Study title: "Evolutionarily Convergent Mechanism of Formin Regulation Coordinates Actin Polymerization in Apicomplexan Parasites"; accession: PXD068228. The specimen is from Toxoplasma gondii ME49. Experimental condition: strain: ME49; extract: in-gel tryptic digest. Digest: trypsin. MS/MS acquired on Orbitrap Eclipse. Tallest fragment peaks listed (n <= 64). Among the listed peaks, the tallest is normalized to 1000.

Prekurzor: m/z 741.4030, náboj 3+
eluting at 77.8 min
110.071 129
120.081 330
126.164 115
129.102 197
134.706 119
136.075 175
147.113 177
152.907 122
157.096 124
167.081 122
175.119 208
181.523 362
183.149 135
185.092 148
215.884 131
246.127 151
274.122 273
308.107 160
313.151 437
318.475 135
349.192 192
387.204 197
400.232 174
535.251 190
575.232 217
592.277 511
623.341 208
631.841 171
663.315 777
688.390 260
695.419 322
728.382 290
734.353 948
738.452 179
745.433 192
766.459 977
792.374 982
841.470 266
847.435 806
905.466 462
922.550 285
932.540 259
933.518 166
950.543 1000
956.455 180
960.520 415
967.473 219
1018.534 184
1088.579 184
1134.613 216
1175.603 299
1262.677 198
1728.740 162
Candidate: SVGRPVVAPSPSQLLAAGGEAMK
Confidence: 99%
Lower-ranked matches: n/a
Mods: none
Formula: C96H164N28O30S
Intensity explained: 62%
Backbone bonds with an ion: 14 of 22
Precursor neutral mass: 2221.187 Da
Order not fixed by the main ion series: S1-R4, P5-V7, P9-S10, G19-E20, A21-M22
Labelled peaks: 129.102 = y1-H2O, 147.113 = y1, 157.096 = internal-VG, 167.081 = internal-PS-H2O, 185.092 = internal-PS, 313.151 = internal-PSQ, 349.192 = y3, 400.232 = b4, 535.251 = y5, 592.277 = y6, 623.341 = b13-NH3 2+, 631.841 = b13 2+, 663.315 = y7, 688.390 = b14 2+, 695.419 = b7, 734.353 = y8, 766.459 = b8, 847.435 = y9, 922.550 = a10, 932.540 = b10-H2O, 933.518 = b10-NH3, 950.543 = b10, 960.520 = y10, 1088.579 = y11, 1134.613 = b12, 1175.603 = y12, 1262.677 = b13